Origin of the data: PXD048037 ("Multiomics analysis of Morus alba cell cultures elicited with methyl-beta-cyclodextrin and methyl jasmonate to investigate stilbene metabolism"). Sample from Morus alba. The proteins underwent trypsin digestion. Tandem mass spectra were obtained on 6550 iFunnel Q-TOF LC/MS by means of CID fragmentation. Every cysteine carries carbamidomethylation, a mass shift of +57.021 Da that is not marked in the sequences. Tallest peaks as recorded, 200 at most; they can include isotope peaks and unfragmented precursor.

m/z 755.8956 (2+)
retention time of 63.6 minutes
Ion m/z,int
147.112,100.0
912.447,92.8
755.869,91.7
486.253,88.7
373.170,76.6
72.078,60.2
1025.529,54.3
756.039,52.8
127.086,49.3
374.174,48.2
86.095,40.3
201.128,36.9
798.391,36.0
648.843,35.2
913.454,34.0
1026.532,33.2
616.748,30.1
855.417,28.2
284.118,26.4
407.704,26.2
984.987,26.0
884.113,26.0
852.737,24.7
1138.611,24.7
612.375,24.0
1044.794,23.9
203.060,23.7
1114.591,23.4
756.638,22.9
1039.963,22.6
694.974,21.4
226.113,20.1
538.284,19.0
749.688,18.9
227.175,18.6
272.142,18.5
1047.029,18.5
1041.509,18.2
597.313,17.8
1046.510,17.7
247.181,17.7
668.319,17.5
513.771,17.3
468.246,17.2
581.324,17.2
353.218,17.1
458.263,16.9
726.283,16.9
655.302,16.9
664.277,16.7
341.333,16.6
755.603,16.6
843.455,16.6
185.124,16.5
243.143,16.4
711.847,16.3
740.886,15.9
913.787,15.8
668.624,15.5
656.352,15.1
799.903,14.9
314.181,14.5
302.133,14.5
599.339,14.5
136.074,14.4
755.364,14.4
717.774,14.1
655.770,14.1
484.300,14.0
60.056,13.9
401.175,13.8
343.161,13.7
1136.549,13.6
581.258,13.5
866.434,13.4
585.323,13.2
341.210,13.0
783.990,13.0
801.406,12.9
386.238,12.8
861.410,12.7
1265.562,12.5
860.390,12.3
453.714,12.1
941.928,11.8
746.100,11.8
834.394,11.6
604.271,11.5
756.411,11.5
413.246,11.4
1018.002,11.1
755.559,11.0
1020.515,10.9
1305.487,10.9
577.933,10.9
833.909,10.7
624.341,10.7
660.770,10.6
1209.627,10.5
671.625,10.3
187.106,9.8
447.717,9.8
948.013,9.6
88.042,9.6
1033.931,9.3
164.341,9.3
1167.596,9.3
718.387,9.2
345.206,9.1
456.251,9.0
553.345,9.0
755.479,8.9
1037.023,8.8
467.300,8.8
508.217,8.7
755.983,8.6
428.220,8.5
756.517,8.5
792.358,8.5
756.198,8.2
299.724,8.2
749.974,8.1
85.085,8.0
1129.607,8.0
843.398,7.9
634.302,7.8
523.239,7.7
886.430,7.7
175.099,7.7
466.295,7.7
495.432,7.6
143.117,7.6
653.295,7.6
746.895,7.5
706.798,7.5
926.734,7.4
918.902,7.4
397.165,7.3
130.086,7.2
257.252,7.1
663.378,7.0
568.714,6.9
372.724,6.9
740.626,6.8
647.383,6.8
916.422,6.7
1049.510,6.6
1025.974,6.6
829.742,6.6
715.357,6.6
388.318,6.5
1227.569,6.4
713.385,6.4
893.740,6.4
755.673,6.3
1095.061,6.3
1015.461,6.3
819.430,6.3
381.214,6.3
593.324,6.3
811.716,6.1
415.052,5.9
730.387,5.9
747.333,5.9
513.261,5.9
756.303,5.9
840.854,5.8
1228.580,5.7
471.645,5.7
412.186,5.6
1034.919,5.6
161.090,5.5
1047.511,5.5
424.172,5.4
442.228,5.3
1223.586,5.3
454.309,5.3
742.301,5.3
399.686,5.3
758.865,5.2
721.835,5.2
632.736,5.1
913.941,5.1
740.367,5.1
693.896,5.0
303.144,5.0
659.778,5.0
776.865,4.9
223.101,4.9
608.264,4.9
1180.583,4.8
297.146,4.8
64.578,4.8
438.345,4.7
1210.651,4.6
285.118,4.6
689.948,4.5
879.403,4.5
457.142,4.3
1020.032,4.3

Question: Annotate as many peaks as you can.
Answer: y_1 147.112; y_8 912.447; b_5 486.253; b_4 373.170; immonium V 72.078; y_9 1025.529; immonium L/I 86.095; y_6 798.391; y_8 M+1 913.454; y_9 M+1 1026.532; y_7 855.417; b_3-H2O 284.118; y_10 1138.611; y_4 538.284; b_5-H2O 468.246; b_6-H2O 581.324; b_7 656.352; b_3 302.133; b_6 599.339; immonium Y 136.074; b_11 1136.549; y_11 1209.627; y_8-H2O²⁺ 447.717; y_7²⁺ 428.220; prec-H2O²⁺ 746.895; y_1-NH3 130.086; b_8 713.385; y_9²⁺ 513.261; b_3-H2O M+1 285.118

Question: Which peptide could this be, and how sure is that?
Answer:
1. DSVAILGGPYYEVK (99%)